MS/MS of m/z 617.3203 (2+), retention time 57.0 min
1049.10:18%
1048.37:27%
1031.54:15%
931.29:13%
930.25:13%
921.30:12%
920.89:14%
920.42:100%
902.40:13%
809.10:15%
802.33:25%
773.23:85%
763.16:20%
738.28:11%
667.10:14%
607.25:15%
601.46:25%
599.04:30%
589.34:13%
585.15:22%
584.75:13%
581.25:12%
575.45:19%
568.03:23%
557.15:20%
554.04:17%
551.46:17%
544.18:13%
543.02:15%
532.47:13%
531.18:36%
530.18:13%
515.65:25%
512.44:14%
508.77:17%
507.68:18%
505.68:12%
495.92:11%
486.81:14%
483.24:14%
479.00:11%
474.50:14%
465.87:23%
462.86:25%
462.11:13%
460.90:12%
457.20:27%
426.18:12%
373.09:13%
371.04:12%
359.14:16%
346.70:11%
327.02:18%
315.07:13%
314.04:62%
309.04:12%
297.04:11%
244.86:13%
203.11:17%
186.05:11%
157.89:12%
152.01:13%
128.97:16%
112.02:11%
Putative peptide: NAQFNQTALAR
Certainty: firm
Also possible: nothing close
PTMs: none
Explained intensity: 32%
Bond coverage: 5 of 10
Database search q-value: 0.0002
From protein: Putative tyrosine-protein phosphatase H16_A0669 (H16_A0669, P40289)
Species: Cupriavidus necator
Observed mass: 1232.626 Da
Fragment ions: [(920.42, "y(8)"), (773.23, "y(7)"), (314.04, "b(3)"), (531.18, "y(5)"), (1048.37, "y(9)"), (557.15, "b(5)-H2O"), (359.14, "y(3)"), (902.40, "y(8)-H2O"), (460.90, "y(8)(2+)"), (297.04, "b(3)-NH3"), (186.05, "b(2)")]

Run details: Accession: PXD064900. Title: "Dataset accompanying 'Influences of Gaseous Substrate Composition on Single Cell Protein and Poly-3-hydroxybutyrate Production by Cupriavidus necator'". The sample was prepared from Cupriavidus necator H16. Cell lysis and trypsin digestion by pressure cycling; nanoLC 240 min on Ultimate 3000 with Orbitrap Fusion Lumos, data-dependent OT-IT acquisition; label-free quantification in Proteome Discoverer. Sample details: strain: H16 (ATCC 17699); material: cell pellet; medium: defined minimal medium DSM 55 modified. Protease: trypsin. Instrument | Orbitrap Fusion Lumos. Fragments were measured at unit resolution, so match them within 0.5 m/z.